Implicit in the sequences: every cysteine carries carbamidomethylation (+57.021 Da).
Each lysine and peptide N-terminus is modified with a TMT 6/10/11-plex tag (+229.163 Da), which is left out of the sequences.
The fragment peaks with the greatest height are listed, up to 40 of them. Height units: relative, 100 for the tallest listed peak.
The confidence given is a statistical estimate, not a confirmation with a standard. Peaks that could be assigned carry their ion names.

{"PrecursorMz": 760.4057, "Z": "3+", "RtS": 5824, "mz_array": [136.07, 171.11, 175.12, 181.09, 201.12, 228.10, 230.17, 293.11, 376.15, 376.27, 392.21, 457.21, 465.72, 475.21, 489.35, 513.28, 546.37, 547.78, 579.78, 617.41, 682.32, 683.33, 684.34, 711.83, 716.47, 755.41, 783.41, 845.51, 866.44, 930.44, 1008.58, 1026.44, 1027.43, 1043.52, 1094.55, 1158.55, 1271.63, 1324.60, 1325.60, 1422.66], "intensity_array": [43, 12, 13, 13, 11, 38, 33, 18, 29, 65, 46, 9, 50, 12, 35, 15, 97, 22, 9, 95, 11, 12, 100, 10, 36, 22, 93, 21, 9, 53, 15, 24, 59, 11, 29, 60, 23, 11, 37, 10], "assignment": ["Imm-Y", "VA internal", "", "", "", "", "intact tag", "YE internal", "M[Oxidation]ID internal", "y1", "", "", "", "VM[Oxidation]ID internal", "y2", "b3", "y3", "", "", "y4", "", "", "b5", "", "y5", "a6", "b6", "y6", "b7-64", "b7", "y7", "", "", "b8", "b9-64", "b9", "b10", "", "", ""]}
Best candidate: GPEGNVM[Oxidation]IDLYEVAGIK (prob. 0.99)
Modified residues: oxidation on M7
Formula: C96[13C]8H169N21[15N]2O31S
Precursor mass error: -14.6 ppm
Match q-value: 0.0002
Taxon: Mus musculus
Precursor neutral mass: 2278.195 Da
Stretches of unproven order: G1-E3, G4-N5

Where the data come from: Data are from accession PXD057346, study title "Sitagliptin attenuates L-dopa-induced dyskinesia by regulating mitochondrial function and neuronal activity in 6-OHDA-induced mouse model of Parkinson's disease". The specimen is from Mus musculus. Recorded for this sample: run type: fraction series; material: striatum; mixed conditions: vehicle + L-dopa and sitagliptin + L-dopa; fraction: fraction 03. Protease: trypsin. Mass spectrometer Orbitrap Exploris 240, fragmentation HCD.